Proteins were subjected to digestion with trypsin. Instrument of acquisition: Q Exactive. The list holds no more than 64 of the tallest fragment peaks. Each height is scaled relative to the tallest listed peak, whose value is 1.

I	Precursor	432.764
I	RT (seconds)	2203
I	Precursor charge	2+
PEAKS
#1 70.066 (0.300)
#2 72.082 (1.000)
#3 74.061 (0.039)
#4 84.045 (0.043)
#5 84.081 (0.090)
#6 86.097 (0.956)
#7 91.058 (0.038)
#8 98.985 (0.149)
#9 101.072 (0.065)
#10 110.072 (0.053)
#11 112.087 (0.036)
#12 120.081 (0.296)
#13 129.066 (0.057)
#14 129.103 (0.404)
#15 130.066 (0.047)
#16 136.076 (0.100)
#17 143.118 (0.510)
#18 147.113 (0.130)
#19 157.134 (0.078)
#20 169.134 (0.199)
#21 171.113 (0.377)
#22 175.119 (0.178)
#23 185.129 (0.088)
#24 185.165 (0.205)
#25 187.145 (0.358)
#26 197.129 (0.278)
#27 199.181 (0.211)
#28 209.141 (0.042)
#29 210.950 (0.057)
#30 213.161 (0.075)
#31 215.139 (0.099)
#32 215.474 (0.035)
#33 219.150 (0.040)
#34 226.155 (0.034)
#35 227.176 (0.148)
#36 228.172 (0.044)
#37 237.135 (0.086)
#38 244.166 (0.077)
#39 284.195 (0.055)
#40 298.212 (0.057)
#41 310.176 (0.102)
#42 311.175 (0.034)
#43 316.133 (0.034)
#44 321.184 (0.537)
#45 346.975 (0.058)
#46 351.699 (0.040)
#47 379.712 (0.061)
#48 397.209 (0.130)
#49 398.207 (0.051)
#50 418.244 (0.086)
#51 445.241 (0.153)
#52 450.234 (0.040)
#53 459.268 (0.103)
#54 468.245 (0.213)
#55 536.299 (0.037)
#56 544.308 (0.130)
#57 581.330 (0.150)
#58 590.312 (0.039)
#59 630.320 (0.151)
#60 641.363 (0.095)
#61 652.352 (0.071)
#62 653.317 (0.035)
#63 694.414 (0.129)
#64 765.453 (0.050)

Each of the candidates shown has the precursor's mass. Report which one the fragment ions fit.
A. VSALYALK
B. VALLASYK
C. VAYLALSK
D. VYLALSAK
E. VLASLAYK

Answer: B

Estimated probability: 0.99
Interpreted peaks: 72.082 imm V, 86.097 imm L/I, 143.118 a2, 129.103 y1-18, 171.113 b2, 468.245 y4, 199.181 internal-LL-28, 581.330 y5, 227.176 internal-LL, 397.209 y3, 147.113 y1, 694.414 y6, 310.176 y2, 136.076 imm Y, 84.081 imm K-17, 185.129 internal-AL, 157.134 internal-AL-28, 298.212 internal-ALL, 284.195 b3, 765.453 y7, 450.234 y4-18